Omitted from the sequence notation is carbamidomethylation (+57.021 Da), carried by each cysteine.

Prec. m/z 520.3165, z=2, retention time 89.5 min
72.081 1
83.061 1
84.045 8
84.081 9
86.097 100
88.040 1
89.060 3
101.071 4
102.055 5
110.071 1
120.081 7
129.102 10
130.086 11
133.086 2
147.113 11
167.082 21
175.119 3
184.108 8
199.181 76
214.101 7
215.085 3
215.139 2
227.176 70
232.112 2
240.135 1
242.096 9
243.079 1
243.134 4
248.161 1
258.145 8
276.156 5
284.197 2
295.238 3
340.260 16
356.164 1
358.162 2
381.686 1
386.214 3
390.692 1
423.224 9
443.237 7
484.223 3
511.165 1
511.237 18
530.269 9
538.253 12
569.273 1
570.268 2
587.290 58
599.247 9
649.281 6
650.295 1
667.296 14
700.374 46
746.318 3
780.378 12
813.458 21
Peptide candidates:
1. ILIIGSGPNR | 0.99
Modifications: none
Elemental formula: C46H82N14O13
Explained intensity: 64%
Peaks accounted for:
86.10  imm L/I
175.12  y_1+
199.18  a_2+
227.18  b_2+
240.14  internal IGS-H2O
258.15  internal IGS
284.20  internal IIG
340.26  b_3+
386.21  y_3+
443.24  y_4+
530.27  y_5+
569.27  y_6-H2O+
570.27  y_6-NH3+
587.29  y_6+
700.37  y_7+
813.46  y_8+
Likely interfering peptide: QMLEDFEK [z=2] - y_1+ 147.11, y_2+ 276.16, y_3+ 423.22, y_4+ 538.25, y_5+ 667.30, y_6+ 780.38

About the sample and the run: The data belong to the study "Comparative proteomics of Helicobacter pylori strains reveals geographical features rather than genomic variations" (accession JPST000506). Experimental condition: organism: Helicobacter pylori. The proteins underwent trypsin digestion.